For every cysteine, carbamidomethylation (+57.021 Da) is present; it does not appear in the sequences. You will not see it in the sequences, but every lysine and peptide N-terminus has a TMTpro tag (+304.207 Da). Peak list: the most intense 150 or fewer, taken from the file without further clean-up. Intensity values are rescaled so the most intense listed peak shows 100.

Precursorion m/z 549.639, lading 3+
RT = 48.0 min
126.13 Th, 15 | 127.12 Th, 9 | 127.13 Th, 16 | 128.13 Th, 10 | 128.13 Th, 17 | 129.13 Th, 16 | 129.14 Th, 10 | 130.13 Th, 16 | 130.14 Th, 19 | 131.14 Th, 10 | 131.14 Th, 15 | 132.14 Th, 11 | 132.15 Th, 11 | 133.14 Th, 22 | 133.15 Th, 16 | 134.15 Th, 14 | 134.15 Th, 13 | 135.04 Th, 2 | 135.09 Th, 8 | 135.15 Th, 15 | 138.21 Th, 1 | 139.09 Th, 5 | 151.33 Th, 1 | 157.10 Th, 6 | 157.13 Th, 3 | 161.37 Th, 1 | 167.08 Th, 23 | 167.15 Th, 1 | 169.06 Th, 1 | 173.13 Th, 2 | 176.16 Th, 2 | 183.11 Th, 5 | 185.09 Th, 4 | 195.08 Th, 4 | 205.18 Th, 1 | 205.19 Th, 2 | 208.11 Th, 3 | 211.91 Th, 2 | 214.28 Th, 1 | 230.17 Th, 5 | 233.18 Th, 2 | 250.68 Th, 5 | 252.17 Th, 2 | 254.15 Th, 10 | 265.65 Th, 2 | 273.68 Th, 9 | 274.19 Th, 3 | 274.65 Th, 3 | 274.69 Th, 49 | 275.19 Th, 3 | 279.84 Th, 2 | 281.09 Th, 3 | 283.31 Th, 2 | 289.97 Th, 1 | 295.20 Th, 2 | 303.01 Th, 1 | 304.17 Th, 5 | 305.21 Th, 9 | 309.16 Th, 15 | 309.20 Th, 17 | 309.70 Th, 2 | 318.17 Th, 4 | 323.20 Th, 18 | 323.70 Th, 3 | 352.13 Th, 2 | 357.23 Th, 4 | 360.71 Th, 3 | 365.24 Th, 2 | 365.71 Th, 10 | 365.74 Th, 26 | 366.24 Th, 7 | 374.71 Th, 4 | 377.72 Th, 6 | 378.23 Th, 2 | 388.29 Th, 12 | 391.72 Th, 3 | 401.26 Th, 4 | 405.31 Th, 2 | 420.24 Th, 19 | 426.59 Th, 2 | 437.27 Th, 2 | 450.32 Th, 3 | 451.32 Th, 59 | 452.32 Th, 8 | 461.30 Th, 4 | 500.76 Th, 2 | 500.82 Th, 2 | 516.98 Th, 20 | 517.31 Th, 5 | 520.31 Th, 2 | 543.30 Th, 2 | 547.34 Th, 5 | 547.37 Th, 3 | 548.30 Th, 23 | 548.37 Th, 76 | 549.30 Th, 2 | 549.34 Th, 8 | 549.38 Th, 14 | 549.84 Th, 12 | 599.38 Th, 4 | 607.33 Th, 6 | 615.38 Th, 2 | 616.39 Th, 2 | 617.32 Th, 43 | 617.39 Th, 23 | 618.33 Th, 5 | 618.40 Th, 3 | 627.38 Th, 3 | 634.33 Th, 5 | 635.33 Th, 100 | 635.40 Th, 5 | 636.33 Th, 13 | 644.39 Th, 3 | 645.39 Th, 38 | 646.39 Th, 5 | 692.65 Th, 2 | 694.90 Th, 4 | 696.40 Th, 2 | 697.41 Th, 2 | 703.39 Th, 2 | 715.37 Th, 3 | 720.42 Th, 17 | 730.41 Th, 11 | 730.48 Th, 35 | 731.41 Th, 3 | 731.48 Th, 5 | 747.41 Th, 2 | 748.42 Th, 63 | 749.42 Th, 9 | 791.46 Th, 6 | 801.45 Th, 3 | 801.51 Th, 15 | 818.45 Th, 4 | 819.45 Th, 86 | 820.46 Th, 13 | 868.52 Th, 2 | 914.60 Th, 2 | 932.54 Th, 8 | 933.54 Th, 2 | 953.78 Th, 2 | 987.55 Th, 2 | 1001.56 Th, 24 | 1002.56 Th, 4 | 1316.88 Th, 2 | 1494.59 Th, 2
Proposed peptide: DQSLALS[Phospho]PK
How sure: 99%
Calculated monoisotopic mass: 1645.8937 Da; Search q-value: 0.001; Source protein: Serine/threonine-protein kinase Nek4 (NEK4, P51957); Residues whose order the peaks leave open: Q2-S3
Peak identities: 126.13 = reporter, 127.12 = reporter, 127.13 = reporter, 128.13 = reporter, 128.13 = reporter, 129.13 = reporter, 129.14 = reporter, 130.13 = reporter, 130.14 = reporter, 131.14 = reporter, 131.14 = reporter, 132.14 = reporter, 132.15 = reporter, 133.14 = reporter, 133.15 = reporter, 134.15 = reporter, 134.15 = reporter, 135.15 = reporter, 274.69 = y2^2, 275.19 = y2^2 isotope, 281.09 = int. LS[Phospho], 305.21 = tag ion, 309.20 = y3-H3PO4^2, 309.70 = y3-H3PO4^2 isotope, 352.13 = int. ALS[Phospho], 365.74 = y4-H3PO4^2, 366.24 = y4-H3PO4^2 isotope, 401.26 = y5-H3PO4^2, 420.24 = b1, 451.32 = y1, 452.32 = y1 isotope, 516.98 = precursor-H3PO4^3, 517.31 = precursor-H3PO4^3 isotope, 520.31 = a2, 607.33 = a3, 617.32 = b3-H2O, 617.39 = y3-H3PO4, 618.33 = b3-H2O isotope, 618.40 = y3-H3PO4 isotope, 635.33 = b3, 636.33 = b3 isotope, 715.37 = y3, 720.42 = a4, 730.41 = b4-H2O, 730.48 = y4-H3PO4, 731.41 = b4-H2O isotope, 731.48 = y4-H3PO4 isotope, 748.42 = b4, 749.42 = b4 isotope, 791.46 = a5, 801.45 = b5-H2O, 801.51 = y5-H3PO4, 819.45 = b5, 820.46 = b5 isotope, 914.60 = y6-H3PO4, 932.54 = b6, 933.54 = b6 isotope, 1001.56 = b7-H3PO4, 1002.56 = b7-H3PO4 isotope

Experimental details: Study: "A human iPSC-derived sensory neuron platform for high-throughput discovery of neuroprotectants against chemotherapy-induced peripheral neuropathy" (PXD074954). In terms of species, the sample is from Homo sapiens. Recorded for this sample: run type: fraction series; extract: Fe-NTA phosphopeptide enrichment; fraction: 10. Protease for the digest: trypsin. Fragment spectra were generated by HCD and measured on Orbitrap Ascend.